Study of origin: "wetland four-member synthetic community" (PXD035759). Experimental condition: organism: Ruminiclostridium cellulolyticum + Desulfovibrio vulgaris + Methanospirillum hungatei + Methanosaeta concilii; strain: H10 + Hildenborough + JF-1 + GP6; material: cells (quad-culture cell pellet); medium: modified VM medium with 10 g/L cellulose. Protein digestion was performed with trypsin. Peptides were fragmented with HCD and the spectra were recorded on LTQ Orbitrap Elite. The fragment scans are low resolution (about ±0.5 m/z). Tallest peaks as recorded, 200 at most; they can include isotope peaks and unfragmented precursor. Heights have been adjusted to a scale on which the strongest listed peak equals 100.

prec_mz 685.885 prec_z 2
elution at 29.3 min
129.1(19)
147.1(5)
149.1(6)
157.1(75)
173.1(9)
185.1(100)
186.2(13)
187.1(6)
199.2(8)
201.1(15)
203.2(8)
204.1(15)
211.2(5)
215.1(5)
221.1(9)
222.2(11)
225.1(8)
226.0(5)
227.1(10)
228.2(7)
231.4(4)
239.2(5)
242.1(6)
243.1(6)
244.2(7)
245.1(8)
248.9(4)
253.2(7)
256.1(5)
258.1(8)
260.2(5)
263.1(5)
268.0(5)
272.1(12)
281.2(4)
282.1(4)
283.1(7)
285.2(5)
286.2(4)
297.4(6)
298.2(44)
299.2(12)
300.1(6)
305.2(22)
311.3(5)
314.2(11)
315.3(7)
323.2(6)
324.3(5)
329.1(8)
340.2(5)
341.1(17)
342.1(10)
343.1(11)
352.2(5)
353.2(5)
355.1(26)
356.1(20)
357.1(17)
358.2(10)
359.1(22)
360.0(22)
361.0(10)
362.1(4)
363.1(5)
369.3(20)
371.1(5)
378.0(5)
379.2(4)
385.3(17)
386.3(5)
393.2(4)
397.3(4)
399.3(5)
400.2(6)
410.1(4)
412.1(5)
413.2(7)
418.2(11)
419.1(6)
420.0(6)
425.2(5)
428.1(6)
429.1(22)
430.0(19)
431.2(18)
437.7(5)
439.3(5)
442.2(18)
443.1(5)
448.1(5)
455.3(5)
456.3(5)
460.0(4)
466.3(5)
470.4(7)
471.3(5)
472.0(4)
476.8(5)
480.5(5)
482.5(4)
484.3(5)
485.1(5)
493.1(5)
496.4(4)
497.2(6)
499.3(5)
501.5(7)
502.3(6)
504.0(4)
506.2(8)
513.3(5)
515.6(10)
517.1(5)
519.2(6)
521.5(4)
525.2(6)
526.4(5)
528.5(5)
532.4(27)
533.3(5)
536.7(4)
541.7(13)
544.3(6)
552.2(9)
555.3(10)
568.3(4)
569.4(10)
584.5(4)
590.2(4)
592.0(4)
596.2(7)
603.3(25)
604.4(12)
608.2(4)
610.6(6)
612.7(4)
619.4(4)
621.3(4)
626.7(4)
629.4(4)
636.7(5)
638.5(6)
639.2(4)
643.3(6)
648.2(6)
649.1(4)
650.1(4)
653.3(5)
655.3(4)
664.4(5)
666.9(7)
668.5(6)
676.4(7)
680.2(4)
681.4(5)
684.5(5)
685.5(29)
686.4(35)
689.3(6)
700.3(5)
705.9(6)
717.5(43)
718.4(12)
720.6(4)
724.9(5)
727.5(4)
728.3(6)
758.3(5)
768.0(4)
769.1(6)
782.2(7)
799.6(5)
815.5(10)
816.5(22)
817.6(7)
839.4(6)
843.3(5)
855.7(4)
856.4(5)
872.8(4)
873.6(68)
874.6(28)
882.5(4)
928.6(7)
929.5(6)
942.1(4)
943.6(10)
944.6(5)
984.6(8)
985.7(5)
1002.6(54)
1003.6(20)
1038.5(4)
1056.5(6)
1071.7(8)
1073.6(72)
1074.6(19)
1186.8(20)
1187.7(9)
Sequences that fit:
  AIIAEGVNANLTGK [99%]
Theoretical neutral mass: 1369.7565 Da
Backbone bonds with an ion: 12 of 13
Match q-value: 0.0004
Source protein: Pyridine nucleotide-disulphide oxidoreductase domain protein (Ccel_1057, B8I9F7)
Location: 167-180
Species: Ruminiclostridium cellulolyticum
Neutral mass: 1369.755 Da
Residues the ladder does not order: A1-I2
Identified fragments: [(129.1, "y1-H2O"), (147.1, "y1"), (157.1, "a2"), (185.1, "b2"), (204.1, "y2"), (298.2, "b3"), (305.2, "y3"), (369.3, "b4"), (418.2, "y4"), (532.4, "y5"), (533.3, "y5 13C"), (555.3, "b6"), (603.3, "y6"), (604.4, "y6 13C"), (717.5, "y7"), (718.4, "y7 13C"), (816.5, "y8"), (817.6, "y8 13C"), (839.4, "b9"), (873.6, "y9"), (874.6, "y9 13C"), (1002.6, "y10"), (1003.6, "y10 13C"), (1073.6, "y11"), (1074.6, "y11 13C"), (1186.8, "y12"), (1187.7, "y12 13C")]